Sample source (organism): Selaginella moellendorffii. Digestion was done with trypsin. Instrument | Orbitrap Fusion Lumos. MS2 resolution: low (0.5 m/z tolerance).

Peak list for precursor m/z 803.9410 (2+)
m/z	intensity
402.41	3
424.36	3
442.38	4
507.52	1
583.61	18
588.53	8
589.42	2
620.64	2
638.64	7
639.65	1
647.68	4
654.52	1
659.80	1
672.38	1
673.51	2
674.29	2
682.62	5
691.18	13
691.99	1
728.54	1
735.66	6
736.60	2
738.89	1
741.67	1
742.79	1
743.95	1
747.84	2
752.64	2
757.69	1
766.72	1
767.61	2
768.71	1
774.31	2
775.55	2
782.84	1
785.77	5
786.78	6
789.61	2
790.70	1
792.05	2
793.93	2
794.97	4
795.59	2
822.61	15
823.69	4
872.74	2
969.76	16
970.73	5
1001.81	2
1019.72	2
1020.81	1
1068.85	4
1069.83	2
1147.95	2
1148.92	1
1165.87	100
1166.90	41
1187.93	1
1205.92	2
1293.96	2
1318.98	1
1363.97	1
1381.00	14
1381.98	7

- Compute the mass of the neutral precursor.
  Multiplying (m/z − 1.00728) by 2 gives a neutral mass of 1605.867 Da.

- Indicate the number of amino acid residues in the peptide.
  Residues: 13.

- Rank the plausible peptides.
  - LISQPVFSFWLNR - 99%

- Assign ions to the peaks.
  y3	402.41
b4-H2O	424.36
b4	442.38
y9²⁺	583.61
y4	588.53
y4 M+1	589.42
b6	638.64
b6 M+1	639.65
y10²⁺	647.68
y11²⁺	691.18
y5	735.66
y5 M+1	736.60
b7-H2O	767.61
b7	785.77
y6	822.61
y6 M+1	823.69
b8	872.74
y7	969.76
y7 M+1	970.73
b9	1019.72
b9 M+1	1020.81
y8	1068.85
y8 M+1	1069.83
y9	1165.87
y9 M+1	1166.90
y10	1293.96
y11	1381.00
y11 M+1	1381.98

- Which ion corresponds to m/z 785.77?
  The identity of the m/z 785.77 peak is b7: the first 7 residues (LISQPVF), charge 1+.

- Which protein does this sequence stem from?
  Peptidase A1 domain-containing protein (SELMODRAFT_166719, D8QZN2), residues 218 to 230; number of other genes with the same peptide: 3.